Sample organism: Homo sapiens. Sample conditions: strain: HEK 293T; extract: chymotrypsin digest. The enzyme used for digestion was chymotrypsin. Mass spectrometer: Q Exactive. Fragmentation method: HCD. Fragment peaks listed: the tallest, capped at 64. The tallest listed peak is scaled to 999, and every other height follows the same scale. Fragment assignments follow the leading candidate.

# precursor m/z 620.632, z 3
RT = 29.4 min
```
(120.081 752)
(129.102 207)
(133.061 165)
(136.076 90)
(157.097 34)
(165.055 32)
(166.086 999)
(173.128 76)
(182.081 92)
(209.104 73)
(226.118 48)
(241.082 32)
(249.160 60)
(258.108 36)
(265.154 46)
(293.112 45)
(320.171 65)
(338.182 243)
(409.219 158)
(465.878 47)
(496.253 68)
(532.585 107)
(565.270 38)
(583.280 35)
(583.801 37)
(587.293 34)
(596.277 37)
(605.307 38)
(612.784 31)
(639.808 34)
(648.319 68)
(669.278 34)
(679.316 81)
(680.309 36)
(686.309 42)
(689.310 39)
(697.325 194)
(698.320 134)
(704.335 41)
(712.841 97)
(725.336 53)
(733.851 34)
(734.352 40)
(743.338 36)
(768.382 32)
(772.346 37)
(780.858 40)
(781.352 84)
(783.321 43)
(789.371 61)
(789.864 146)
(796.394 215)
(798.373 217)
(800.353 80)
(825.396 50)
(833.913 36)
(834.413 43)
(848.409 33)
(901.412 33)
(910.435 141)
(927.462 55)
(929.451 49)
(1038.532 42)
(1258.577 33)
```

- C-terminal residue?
  F = phenylalanine.

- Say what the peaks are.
  y(1) +F	166.086
y(2) +V	265.154
b(3) +SIH	338.182
b(4) +A	409.219
b(5) +S	496.253
b(6) +S	583.280
b(7) +N	697.325
b(8) +V	796.394
b(9) +N	910.435
b(10) +K	1038.532
b(11)++ +Q	583.801
b(12)++ +E	648.319
b(13)++ +E	712.841
b(15)++ +NG	798.373
b(3)-H2O	320.171
b(7)-H2O	679.316
b(12)-NH3++	639.808
b(15)-H2O++	789.371
b(15)-NH3++	789.864
a(2)	173.128
internal-GV-CO	129.102
internal-GV	157.097
internal-HA	209.104
internal-QE	258.108
F immonium	120.081

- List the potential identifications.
  SIHASSNVNKQEENGVF
Reliability: very high
Other contenders: none found

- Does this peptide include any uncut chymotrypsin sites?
  No.

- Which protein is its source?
  tRNA (guanine(27)-N(2))-dimethyltransferase (TRMT1L, Q7Z2T5), residues 576 to 592.